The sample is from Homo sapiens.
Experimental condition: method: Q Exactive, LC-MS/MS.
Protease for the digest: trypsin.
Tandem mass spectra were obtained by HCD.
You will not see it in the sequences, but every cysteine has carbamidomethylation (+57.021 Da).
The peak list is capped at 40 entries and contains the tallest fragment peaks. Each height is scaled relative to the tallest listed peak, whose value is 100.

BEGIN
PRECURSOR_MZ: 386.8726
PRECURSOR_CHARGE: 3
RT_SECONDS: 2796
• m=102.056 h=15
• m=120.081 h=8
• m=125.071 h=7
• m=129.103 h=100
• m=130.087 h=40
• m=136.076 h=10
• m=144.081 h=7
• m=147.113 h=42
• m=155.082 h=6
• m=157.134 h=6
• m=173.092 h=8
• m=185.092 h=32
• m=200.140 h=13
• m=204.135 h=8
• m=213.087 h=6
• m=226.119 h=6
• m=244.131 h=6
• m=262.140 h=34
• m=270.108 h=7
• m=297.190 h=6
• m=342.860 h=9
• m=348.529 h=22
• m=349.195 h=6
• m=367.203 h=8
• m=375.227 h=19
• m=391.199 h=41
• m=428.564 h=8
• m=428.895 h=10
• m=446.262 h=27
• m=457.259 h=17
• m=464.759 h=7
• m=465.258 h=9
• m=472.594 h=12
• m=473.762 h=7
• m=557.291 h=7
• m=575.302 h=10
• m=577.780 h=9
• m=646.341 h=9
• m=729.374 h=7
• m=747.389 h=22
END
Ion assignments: 147.113 -> y1 +K, 262.140 -> y2 +D, 375.227 -> y3 +L, 446.262 -> y4 +A, 575.302 -> y5 +E, 646.341 -> y6 +A, 747.389 -> y7 +T, 473.762 -> y9++ +AK, 348.529 -> y10+++ +P, 213.087 -> b2 +DP, 129.103 -> y1-H2O, 130.087 -> y1-NH3, 244.131 -> y2-H2O, 557.291 -> y5-H2O, 729.374 -> y7-H2O, 464.759 -> y9-H2O++, 185.092 -> a2, 155.082 -> internal-TA-H2O, 173.092 -> internal-TA, 200.140 -> internal-AK, 297.190 -> internal-PAK, 102.056 -> Imm-E
Match: DPAKTAEALDK, secure
Molecular formula: C49H83N13O19; Calculated monoisotopic mass: 1157.5928 Da; Precursor mass error: +2.7 ppm; Species: Homo sapiens; Observed mass: 1157.596 Da; Stretches of unproven order: A3-K4